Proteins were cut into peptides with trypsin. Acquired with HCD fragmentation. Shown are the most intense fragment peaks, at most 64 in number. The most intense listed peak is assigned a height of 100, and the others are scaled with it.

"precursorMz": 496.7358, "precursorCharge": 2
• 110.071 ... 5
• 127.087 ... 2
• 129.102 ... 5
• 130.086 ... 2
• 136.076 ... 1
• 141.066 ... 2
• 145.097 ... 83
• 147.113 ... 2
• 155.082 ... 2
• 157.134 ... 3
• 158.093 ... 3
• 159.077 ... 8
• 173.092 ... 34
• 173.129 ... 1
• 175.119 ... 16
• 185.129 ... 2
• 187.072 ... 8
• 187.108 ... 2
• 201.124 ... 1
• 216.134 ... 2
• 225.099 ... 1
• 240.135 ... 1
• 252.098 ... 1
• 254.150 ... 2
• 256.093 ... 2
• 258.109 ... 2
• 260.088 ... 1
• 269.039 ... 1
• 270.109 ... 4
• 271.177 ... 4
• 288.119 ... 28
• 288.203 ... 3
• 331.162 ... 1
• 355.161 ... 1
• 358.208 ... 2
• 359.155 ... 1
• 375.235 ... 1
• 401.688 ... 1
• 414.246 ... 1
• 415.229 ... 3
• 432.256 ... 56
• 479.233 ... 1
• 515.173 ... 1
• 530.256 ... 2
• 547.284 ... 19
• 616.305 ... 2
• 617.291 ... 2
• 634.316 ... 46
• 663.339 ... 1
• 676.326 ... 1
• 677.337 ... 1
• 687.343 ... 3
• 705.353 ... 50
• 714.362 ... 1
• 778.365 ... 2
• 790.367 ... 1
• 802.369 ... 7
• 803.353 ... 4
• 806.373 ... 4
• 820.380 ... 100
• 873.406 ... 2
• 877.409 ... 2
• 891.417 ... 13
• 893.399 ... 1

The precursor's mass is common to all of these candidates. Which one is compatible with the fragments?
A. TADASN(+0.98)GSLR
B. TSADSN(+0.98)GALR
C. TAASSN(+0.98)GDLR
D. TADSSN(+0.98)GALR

A, that is, TADASN(+0.98)GSLR.

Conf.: 0.99
What each peak is: 820.380 y8, 145.097 a2, 432.256 y4, 705.353 y7, 634.316 y6, 173.092 b2, 288.119 b3, 547.284 y5, 175.119 y1, 891.417 y9, 159.077 int AS, 187.072 int AD, 802.369 y8-H2O, 270.109 b3-H2O, 271.177 y2-NH3, 803.353 y8-NH3, 687.343 y7-H2O, 158.093 y1-NH3, 415.229 y4-NH3, 288.203 y2, 616.305 y6-H2O, 873.406 y9-H2O, 258.109 int ADA, 141.066 int AS-H2O, 530.256 y5-NH3, 617.291 y6-NH3, 155.082 b2-H2O, 358.208 y3-NH3, 401.688 y8-H2O++, 375.235 y3, 201.124 int SL, 331.162 a4, 359.155 b4, 173.129 int SL-CO, 260.088 int SN(+0.98)G, 414.246 y4-H2O